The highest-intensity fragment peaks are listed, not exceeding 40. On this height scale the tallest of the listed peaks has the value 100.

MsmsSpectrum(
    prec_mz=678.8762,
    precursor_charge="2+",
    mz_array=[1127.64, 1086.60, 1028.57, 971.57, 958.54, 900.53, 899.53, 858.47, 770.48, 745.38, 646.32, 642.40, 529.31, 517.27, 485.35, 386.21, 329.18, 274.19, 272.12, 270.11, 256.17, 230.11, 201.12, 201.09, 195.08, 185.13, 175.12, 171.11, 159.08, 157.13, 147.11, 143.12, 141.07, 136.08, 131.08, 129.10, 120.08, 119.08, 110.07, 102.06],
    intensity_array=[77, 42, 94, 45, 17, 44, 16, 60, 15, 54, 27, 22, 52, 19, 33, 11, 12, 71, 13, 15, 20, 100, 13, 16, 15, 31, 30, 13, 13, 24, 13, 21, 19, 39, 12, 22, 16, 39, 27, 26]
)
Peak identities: 175.12 y(1); 274.19 y(2); 517.27 y(5); 646.32 y(6); 745.38 y(7); 858.47 y(8); 1028.57 y(10); 1127.64 y(11); 230.11 b(2); 329.18 b(3); 386.21 b(4); 143.12 int. GL-CO; 171.11 int. GL; 201.09 int. EA; 272.12 int. GDV; 102.06 immonium E
Proposed sequence: TQVGLLVEAGDVR
Assignment confidence: 99%
Formula: C58H101N17O20
Monoisotopic mass: 1355.7409 Da
Precursor mass error: -2.2 ppm
Observed mass: 1355.738 Da

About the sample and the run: The sample is from Streptomyces rimosus subsp. rimosus. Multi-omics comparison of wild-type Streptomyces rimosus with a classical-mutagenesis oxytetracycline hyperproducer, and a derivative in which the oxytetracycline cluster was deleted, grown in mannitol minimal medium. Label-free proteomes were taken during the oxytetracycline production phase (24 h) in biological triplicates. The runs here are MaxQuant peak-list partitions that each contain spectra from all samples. Experimental condition: material: cells. Enzyme: trypsin. Measured on Q Exactive HF. Fragment m/z values are singly charged equivalents where a charge could be assigned, and as recorded otherwise.